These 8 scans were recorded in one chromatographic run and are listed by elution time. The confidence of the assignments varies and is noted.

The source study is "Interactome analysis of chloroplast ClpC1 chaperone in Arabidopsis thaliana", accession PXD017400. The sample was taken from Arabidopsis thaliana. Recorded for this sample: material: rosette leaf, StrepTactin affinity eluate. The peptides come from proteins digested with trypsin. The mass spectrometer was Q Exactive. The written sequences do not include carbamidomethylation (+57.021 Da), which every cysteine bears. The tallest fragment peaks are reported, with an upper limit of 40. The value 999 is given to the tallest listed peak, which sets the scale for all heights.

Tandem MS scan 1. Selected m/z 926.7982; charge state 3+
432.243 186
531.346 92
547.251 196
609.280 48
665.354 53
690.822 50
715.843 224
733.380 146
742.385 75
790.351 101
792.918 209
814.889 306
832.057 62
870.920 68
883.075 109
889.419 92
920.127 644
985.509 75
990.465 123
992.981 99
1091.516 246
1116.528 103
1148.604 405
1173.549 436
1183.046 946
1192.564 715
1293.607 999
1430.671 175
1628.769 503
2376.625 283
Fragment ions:
432.243 y3 +AWR
790.351 y6 +QDD
889.419 y7 +V
990.465 y8 +T
1091.516 y9 +T
1192.564 y10 +T
1293.607 y11 +T
1430.671 y12 +H
715.843 y12++
1628.769 y14 +PT
814.889 y14++
1183.046 y20++
1148.604 b10
742.385 b13++ +PTH
792.918 b14++ +T
531.346 b5-H2O
665.354 b12-NH3++
733.380 b13-H2O++
985.509 b18-NH3++
920.127 p-H2O+++
Peptide matches:
1) IGLKHEDNIQPTHTTTTVQDDAWR picked at isotope +2 (confidence 90%)
Order taken from the database: I1-K4, H5-Q10, P11-T12, Q19-D21, A22-R24

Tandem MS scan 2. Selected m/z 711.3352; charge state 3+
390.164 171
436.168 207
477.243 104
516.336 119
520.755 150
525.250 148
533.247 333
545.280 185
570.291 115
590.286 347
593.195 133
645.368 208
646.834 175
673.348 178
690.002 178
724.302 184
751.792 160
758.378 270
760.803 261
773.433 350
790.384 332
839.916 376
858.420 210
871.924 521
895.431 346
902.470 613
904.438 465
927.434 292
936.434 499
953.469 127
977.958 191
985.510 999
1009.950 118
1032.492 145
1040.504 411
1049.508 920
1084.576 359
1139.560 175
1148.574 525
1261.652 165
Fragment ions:
645.368 y5
773.433 y6 +Q
902.470 y7 +E
533.247 y8++ +M(diox)
790.384 y13++
871.924 y14++ +Y
936.434 y15++ +E
1009.950 y16++ +M(ox)
390.164 b3 +LM(ox)E
724.302 b6 +YGN
927.434 y15-H2O++
977.958 y16-CH4SO++
690.002 p-CH4SO+++
Peptide matches:
1) LM(ox)EYGNMLVM(diox)EQENVKR (confidence 75%)
2) LM(ox)EYGNM(diox)LVMEQENVKR (confidence 10%)
Too few site-determining ions to place the modification firmly.

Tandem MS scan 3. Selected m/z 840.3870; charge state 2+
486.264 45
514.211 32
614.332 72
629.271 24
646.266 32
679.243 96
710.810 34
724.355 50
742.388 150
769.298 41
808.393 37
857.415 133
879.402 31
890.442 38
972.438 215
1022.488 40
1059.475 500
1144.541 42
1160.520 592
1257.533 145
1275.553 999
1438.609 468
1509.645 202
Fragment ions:
486.264 y4
614.332 y5 +Q
742.388 y6 +Q
857.415 y7 +D
972.438 y8 +D
1059.475 y9 +S
1160.520 y10 +T
1275.553 y11 +D
1438.609 y12 +Y
1509.645 y13 +A
1257.533 y11-H2O
629.271 y11-H2O++
710.810 y12-H2O++
Peptide matches:
1) GLAYDTSDDQQD(-h2o)ITR (confidence 65%)
2) GLAYDTSDDQQDIT(-h2o)R (confidence 25%)
Too few site-determining ions to place the modification firmly.

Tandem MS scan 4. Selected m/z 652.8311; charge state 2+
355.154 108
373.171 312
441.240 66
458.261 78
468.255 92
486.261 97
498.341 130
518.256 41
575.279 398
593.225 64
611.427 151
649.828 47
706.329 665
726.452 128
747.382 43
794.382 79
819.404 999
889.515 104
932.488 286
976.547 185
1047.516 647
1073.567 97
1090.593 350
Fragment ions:
518.256 y4
575.279 y5 +G
819.404 y7 +IM
932.488 y8 +I
1047.516 y9 +D
373.171 b4
486.261 b5 +I
458.261 a5
Peptide matches:
1) GSIDIIMGEVDR (confidence 99%)
Protein: NAD(P)H-quinone oxidoreductase subunit H, chloroplastic (ndhH, P56753); Peptide ends: one end was not made by the enzyme; Order taken from the database: G1-I3, I6-M7, E9-R12

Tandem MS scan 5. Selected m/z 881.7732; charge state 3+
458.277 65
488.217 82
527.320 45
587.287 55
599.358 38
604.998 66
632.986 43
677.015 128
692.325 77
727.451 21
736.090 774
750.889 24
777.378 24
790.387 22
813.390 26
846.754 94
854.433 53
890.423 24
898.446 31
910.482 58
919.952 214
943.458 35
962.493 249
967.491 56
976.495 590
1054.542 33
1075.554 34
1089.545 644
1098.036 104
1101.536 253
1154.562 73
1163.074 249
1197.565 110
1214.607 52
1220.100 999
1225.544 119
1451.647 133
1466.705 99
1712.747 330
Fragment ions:
692.325 y6
599.358 b6
727.451 b7 +K
777.378 b15++
919.952 b17++ +RE
976.495 b18++ +I
1089.545 b20++ +PE
1163.074 b21++ +F
1220.100 b22++ +N
967.491 b18-H2O++
1154.562 b21-NH3++
488.217 internal PEFN
Peptide matches:
1) MLAGLLKPDDTEGPDREIPEFNVS (confidence 90%)
Protein: ABC transporter E family member 2 (ABCE2, Q8LPJ4); Peptide ends: one end was not made by the enzyme; Order taken from the database: M1-L6, P8-D15, R16-E17, P19-E20, V23-S24

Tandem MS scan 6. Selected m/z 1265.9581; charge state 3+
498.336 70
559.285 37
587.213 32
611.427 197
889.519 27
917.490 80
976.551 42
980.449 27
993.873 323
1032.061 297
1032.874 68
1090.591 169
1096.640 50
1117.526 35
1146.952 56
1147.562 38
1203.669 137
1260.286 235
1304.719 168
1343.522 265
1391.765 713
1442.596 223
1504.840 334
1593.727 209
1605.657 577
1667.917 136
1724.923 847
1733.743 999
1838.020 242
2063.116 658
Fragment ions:
498.336 y4
611.427 y5 +L
889.519 y7 +YD
976.551 y8 +S
1090.591 y9 +N
1203.669 y10 +L
1304.719 y11 +T
1391.765 y12 +S
1504.840 y13 +I
1667.917 y14 +Y
1724.923 y15 +G
1838.020 y16 +L
2063.116 y18 +PQ
1032.061 y18++
587.213 b5
1343.522 b12
1442.596 b13 +V
1605.657 b14 +Y
1733.743 b15 +K
1260.286 p-NH3+++
559.285 internal PQLGY
Peptide matches:
1) CTDN(-nh3)LDDPSRADVYKPQLGYISTLNSYDLPILR (confidence 65%)

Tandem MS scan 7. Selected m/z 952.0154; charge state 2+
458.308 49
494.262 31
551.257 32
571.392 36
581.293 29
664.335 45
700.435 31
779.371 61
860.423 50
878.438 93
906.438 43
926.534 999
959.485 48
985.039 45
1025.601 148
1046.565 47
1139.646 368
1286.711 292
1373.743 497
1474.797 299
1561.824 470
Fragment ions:
458.308 y4
571.392 y5 +L
700.435 y6 +E
926.534 y8 +PE
1025.601 y9 +V
1139.646 y10 +N
1286.711 y11 +F
1373.743 y12 +S
1474.797 y13 +T
1561.824 y14 +S
860.423 b8-H2O
959.485 b9-H2O
Peptide matches:
1) EVLSTSFNVPEELLGRL (confidence 99%)
Peptide ends: one end was not made by the enzyme; Order taken from the database: E1-L3, P10-E11, L14-L17

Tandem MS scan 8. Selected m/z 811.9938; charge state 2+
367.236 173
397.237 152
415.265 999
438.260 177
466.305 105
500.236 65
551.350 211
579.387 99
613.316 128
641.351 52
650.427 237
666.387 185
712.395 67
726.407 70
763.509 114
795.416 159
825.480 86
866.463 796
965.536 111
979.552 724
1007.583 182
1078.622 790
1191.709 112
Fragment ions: none
Peptide matches: no confident match